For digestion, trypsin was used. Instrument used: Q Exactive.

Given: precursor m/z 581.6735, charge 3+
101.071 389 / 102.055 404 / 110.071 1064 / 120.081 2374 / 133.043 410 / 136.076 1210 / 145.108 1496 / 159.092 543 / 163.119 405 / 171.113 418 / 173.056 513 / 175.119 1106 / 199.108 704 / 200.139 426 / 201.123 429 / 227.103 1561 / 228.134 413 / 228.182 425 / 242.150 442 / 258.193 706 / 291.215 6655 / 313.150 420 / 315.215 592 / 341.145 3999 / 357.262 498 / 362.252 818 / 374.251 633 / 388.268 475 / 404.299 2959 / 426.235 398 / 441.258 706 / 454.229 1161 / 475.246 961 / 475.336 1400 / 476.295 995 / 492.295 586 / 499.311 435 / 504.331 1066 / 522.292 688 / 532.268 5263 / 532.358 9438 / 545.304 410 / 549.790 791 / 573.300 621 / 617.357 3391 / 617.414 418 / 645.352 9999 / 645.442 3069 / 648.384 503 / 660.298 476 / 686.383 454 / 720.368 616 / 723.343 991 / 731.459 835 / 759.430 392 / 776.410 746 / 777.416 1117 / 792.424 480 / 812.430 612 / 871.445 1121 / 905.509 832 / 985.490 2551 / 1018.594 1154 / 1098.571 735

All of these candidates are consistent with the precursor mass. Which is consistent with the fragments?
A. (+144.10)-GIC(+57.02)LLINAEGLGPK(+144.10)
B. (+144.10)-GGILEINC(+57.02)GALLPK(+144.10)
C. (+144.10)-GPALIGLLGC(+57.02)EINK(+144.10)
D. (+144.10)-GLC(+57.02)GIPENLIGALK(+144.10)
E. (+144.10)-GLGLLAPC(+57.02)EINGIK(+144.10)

The answer is D. The counts of b and y ions that match are 4 for A, 3 for B, 1 for C, 12 for D and 5 for E.

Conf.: confident, 99%
Interpreted peaks: 291.215 -> y1 +K(+144.10) | 404.299 -> y2 +L | 475.336 -> y3 +A | 532.358 -> y4 +G | 645.442 -> y5 +I | 315.215 -> b2 +(+144.10)-GL | 475.246 -> b3 +C(+57.02) | 532.268 -> b4 +G | 645.352 -> b5 +I | 871.445 -> b7 +PE | 985.490 -> b8 +N | 1098.571 -> b9 +L | 617.357 -> a5 | 171.113 -> int(GI) | 199.108 -> int(PE-CO) | 200.139 -> int(NL-CO) | 227.103 -> int(PE) | 228.134 -> int(NL) | 242.150 -> int(IGA) | 341.145 -> int(PEN) | 454.229 -> int(IPEN) | 102.055 -> imm(E) | 133.043 -> imm(C(cam)) | 145.108 -> intact tag